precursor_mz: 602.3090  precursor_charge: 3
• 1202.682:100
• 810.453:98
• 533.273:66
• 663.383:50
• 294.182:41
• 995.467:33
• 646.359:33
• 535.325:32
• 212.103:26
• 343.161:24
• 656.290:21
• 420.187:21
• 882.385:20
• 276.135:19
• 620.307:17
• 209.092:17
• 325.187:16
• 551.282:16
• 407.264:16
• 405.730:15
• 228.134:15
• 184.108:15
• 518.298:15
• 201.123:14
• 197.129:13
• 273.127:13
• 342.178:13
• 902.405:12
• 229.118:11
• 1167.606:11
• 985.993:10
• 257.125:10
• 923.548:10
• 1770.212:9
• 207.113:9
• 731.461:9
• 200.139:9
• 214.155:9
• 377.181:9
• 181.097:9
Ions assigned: {"y2 +FK": 294.182, "y3 +L": 407.264, "y4 +Q": 535.325, "y5 +Q": 663.383, "y6 +F": 810.453, "y6++": 405.730, "y9 +EDL": 1167.606, "b5": 551.282, "b8 +SED": 882.385, "b9 +L": 995.467, "y4-NH3": 518.298, "y5-NH3": 646.359, "b2-H2O": 209.092, "b4-H2O": 420.187, "b5-H2O": 533.273, "b6-H2O": 620.307, "internal PN-CO": 184.108, "internal NL-CO": 200.139, "internal LS": 201.123, "internal PN": 212.103, "internal NL": 228.134, "internal DL": 229.118, "internal QQ": 257.125, "internal FQ": 276.135, "internal PNL": 325.187, "internal PNLSED": 656.290}
Call: EPPNLSEDLFQQLFK
Confidence in the match: very high
Modifications: none | Formula: C83H125N19O26 | Share of listed intensity explained: 72% | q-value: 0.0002 | Taxon: Saccharomyces cerevisiae | Precursor neutral mass: 1803.905 Da | Order not shown by the fragments: E1-L5, E7-D8, F14-K15

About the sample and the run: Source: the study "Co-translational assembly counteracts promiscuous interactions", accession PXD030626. The sample derives from Saccharomyces cerevisiae. Sample details: material: affinity pull-down eluate. The protein sample was treated with trypsin for digestion. Acquisition was done on Orbitrap Fusion Lumos. The software merged each recognised isotope cluster into one peak at charge 1.